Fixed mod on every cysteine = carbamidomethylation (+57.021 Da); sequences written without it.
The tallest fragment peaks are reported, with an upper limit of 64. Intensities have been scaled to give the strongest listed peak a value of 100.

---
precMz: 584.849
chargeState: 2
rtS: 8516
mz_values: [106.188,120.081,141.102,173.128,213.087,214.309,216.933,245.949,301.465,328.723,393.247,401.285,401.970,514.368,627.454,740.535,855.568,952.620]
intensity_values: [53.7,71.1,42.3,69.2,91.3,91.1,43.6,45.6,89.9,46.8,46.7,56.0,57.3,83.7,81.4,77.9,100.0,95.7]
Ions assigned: y3 401.285; y4 514.368; y5 627.454; y6 740.535; y7 855.568; y8 952.620
Best match: ESPDLLLLLR
ID confidence: 0.99
PTMs: none; Chemical formula: C53H93N13O16; Calculated mass: 1167.6863 Da; Share of listed intensity explained: 40%; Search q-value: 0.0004; Observed mass: 1167.683 Da; Stretches of unproven order: E1-S2, L8-R10

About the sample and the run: The sample is from Sus scrofa domesticus. Cleaved with trypsin. The instrument was Q Exactive HF, and the fragmentation method was HCD.